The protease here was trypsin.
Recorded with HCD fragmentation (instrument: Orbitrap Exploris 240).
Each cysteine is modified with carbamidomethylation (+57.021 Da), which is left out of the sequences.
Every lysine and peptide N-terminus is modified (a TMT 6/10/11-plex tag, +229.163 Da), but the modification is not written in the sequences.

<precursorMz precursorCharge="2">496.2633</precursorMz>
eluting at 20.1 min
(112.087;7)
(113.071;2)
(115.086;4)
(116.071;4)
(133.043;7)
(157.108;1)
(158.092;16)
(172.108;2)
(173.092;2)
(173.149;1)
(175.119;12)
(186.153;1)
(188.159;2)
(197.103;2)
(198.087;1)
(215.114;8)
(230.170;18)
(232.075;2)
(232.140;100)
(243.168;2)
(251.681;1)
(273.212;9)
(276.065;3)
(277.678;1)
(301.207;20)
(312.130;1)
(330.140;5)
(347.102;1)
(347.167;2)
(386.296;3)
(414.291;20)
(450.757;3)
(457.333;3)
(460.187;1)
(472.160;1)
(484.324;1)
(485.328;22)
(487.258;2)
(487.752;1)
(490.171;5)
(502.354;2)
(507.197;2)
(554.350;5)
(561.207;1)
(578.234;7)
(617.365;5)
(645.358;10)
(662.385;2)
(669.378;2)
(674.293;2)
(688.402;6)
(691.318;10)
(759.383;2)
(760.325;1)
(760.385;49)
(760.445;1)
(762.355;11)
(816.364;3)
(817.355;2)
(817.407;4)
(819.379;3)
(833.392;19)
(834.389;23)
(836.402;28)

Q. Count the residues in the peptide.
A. It has 7 residues.

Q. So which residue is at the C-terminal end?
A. Residue: arginine (R).

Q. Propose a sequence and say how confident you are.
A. {"ALACDGR": "99%"}

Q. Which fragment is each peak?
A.
ion	m/z
y(1)	175.119
y(2)	232.140
y(3)	347.167
y(4)	507.197
y(5)	578.234
y(6)	691.318
b(1)	301.207
b(2)	414.291
b(3)	485.328
b(4)	645.358
b(5)	760.385
b(6)	817.407
y(1)-H2O	157.108
y(1)-NH3	158.092
y(2)-NH3	215.114
y(3)-NH3	330.140
y(4)-NH3	490.171
y(5)-NH3	561.207
y(6)-NH3	674.293
a(1)	273.212
a(2)	386.296
a(3)	457.333
a(4)	617.365
prec-H2O++	487.258
prec-NH3++	487.752
int. AC	232.075
int. CD	276.065
int. ACD	347.102
int. LACD	460.187
R-NH3 immonium	112.087
C(cam) immonium	133.043
tag ion	230.170

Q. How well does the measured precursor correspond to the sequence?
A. With a calculated m/z of 496.2633, the error comes to +0.1 ppm.